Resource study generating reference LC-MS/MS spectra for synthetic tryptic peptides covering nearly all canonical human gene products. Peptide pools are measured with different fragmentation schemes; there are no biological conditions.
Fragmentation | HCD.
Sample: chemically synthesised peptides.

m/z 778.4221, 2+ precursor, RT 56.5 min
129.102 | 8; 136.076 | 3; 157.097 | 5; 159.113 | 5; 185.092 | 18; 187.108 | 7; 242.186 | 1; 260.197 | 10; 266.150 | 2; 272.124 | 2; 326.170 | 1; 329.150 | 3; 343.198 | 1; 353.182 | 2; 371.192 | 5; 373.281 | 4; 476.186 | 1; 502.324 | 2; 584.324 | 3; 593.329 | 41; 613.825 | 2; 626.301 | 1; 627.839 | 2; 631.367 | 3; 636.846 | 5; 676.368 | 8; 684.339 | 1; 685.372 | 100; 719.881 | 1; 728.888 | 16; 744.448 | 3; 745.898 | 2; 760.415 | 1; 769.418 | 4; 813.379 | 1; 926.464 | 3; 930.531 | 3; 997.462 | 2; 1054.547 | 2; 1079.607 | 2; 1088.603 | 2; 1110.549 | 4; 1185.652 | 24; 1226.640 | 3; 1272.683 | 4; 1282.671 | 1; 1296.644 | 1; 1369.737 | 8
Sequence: VSPSPGTWLEEIKL (confident)
Mods: none; Calculated mass: 1554.8294 Da; Precursor mass error: +0.2 ppm; Intensity explained: 88%; Precursor neutral mass: 1554.830 Da
Assignments:
685.372 y12^2+
593.329 y10^2+
1185.652 y10
185.092 int SP
728.888 y13^2+
260.197 y2
676.368 y12-H2O^2+
1369.737 y12
187.108 b2
636.846 y11^2+
371.192 b4
157.097 int SP-CO
159.113 a2
1272.683 y11
769.418 prec-H2O^2+
373.281 y3
631.367 y5
744.448 y6
930.531 y7
584.324 y10-H2O^2+
353.182 b4-H2O
502.324 y4
1088.603 y9
266.150 b3-H2O
627.839 y11-H2O^2+
272.124 int SPS
1296.644 b12
242.186 y2-H2O
719.881 y13-H2O^2+
684.339 int PGTWLE
343.198 a4